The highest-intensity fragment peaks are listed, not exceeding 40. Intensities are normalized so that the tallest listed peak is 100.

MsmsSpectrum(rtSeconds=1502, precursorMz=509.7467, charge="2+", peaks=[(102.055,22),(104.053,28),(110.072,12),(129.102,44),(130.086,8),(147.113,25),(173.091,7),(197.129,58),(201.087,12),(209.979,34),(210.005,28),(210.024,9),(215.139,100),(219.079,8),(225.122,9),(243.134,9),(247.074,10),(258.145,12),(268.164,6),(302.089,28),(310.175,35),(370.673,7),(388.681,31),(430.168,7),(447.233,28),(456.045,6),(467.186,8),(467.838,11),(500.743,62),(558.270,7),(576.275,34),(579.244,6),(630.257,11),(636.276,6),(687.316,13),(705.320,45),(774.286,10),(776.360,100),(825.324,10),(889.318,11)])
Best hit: ELAEEHYK (99%)
Modifications: none
Formula: C45H67N11O16
Monoisotopic mass: 1017.4767 Da
Mass error: +2.1 ppm
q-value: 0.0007
Neutral mass: 1017.479 Da
Stretches of unproven order: E1-L2
Fragment assignments: y1 at 147.113; y2 at 310.175; y3 at 447.233; y4 at 576.275; y5 at 705.320; y6 at 776.360; y6++ at 388.681; b2 at 243.134; y1-H2O at 129.102; y1-NH3 at 130.086; y4-H2O at 558.270; y5-H2O at 687.316; b2-H2O at 225.122; a1 at 102.055; a2 at 215.139; parent-H2O++ at 500.743; AE-CO internal at 173.091; AE internal at 201.087; AEEH internal at 467.186; H immonium at 110.072

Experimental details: Source organism: Arabidopsis thaliana. Conditions of this sample: strain: Columbia-0; genotype: wild type. The protease here was trypsin. Acquisition: HCD on Q Exactive HF.